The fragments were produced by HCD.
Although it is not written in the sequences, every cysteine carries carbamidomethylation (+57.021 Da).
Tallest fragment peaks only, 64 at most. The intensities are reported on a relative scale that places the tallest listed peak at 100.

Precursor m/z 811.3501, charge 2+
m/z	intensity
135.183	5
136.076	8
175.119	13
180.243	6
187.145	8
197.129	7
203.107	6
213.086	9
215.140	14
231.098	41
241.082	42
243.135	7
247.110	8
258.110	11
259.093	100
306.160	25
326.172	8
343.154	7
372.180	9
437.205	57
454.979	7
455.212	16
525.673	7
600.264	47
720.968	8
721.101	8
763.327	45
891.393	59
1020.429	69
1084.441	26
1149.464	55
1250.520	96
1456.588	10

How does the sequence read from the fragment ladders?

The precursor is at m/z 811.3501, its charge is 2+, and its neutral mass is 1620.686 Da.

Series: y; read from: C-terminus; start: water plus a proton (19.018):
y1 175.119: +156.101 = R
y2 306.160: +131.041 = M
y3 437.205: +131.045 = M
y4 600.264: +163.059 = Y
y5 763.327: +163.063 = Y
y6 891.393: +128.066 = Q
y7 1020.429: +129.036 = E
y8 1149.464: +129.035 = E
y9 1250.520: +101.056 = T
Gap between the last y ion and the whole peptide (MH+): 371.17 = residues left unassigned

b-ion ladder, read starting at the N-terminus, from a single proton (1.007):
b2 259.093: +258.086 = perhaps E + E
b3 372.180: +113.087 = L/I

The steps fix {258.086}LTEEQYYMMR, where a mass stands for residues that they leave open. L stands for leucine or isoleucine, which have the same mass.

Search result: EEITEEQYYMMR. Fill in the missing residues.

EE accounts for the 258.086 gap (calc. 258.085).
Its calculated mass is 1620.680 Da, and the precursor gives 1620.686.

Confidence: 99%
Fragment ions: 259.093 b2, 1250.520 y9, 1020.429 y7, 891.393 y6, 437.205 y3, 1149.464 y8, 600.264 y4, 763.327 y5, 241.082 b2-H2O, 231.098 a2, 306.160 y2, 455.212 b4-H2O, 215.140 int. IT, 175.119 y1, 258.110 int. EQ, 372.180 b3, 187.145 int. IT-CO, 136.076 immonium Y, 243.135 int. EI, 197.129 int. IT-H2O